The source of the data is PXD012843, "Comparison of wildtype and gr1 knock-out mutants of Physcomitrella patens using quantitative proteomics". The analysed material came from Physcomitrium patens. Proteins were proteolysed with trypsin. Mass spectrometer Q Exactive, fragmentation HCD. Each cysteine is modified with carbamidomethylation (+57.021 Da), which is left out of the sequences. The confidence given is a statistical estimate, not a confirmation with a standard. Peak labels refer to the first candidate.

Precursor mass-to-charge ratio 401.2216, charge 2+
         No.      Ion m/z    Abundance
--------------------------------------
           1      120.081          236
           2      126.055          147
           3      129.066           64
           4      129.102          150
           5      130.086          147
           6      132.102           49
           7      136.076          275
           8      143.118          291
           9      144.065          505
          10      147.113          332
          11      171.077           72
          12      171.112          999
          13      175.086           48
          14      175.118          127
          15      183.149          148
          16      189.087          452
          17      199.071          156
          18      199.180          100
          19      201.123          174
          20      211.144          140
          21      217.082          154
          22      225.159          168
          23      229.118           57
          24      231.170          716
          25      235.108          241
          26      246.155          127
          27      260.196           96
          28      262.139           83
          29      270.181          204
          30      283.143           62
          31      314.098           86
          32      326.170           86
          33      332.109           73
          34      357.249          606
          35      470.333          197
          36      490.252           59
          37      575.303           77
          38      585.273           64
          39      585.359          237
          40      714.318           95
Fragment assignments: {"y1-H2O": 129.102, "y1-NH3": 130.086, "y1": 147.113, "a2": 189.087, "b2-H2O": 199.071, "b2": 217.082, "y2": 260.196, "b3-H2O": 314.098, "internal-DLP": 326.170, "b3": 332.109, "y3": 357.249, "y4": 470.333, "y5": 585.359}
Candidate sequences:
1) DTDLPLK - 99%
Elemental formula: C35H60N8O13 | Monoisotopic mass: 800.4280 Da | Precursor mass error: +0.8 ppm | Intensity explained: 34% | Bonds covered: 5 of 6 | Source protein: Uncharacterized protein (LOC112280626, A0A2K1KT03) | Location: 103-109 | Taxon: Physcomitrium patens | Neutral mass: 800.429 Da | Order not fixed by the main ion series: D1-T2